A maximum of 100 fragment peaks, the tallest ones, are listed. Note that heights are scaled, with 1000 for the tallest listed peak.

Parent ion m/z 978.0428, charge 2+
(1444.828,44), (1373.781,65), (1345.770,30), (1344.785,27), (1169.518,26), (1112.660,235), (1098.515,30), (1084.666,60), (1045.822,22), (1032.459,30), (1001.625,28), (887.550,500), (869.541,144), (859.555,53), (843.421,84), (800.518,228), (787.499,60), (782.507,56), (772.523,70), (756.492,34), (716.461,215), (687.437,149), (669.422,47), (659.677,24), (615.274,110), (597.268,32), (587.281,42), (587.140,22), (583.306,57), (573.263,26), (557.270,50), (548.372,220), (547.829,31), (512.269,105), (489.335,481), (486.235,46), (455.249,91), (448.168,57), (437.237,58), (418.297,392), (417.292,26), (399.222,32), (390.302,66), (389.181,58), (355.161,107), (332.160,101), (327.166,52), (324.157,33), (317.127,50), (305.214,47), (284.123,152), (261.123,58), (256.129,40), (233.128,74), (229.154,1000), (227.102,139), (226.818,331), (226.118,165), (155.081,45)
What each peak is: 229.154 (y(2)), 887.550 (b(6)), 489.335 (b(2)), 418.297 (b(1)), 1112.660 (b(8)), 800.518 (b(5)), 226.118 (PQ internal), 284.123 (GPE internal), 687.437 (b(4)), 869.541 (b(6)-H2O), 227.102 (PE internal), 615.274 (PYAGPE internal), 355.161 (AGPE internal), 512.269 (y(5)), 332.160 (PYA internal), 455.249 (y(4)), 843.421 (y(8)), 233.128 (PY-CO internal), 772.523 (a(5)), 390.302 (a(1)), 1084.666 (a(8)), 389.181 (QPY internal), 437.237 (y(4)-H2O), 261.123 (PY internal), 583.306 (y(6)), 782.507 (b(5)-H2O), 859.555 (a(6)), 557.270 (PQPYA internal), 305.214 (tag ion), 669.422 (b(4)-H2O), 486.235 (PQPY internal), 155.081 (GP internal), 324.157 (PEP internal), 399.222 (PTLS internal)
Possible sequences:
- [TMTpro]-IAPTLSPQPYAGPEPL (0.99)
Molecular formula: C85[13C]7H144N18[15N]2O26 | Monoisotopic mass: 1954.0736 Da | Precursor mass error: -1.3 ppm | Backbone bonds with an ion: 10 of 15 | Protein match: CcpA protein (ccpA, Q6MPF1) | Observed mass: 1954.071 Da

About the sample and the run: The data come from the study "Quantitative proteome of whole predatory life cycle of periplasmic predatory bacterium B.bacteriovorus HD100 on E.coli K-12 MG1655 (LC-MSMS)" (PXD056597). Species: Bdellovibrio bacteriovorus HD100. Enzyme: trypsin. Source instrument: Orbitrap Fusion Lumos.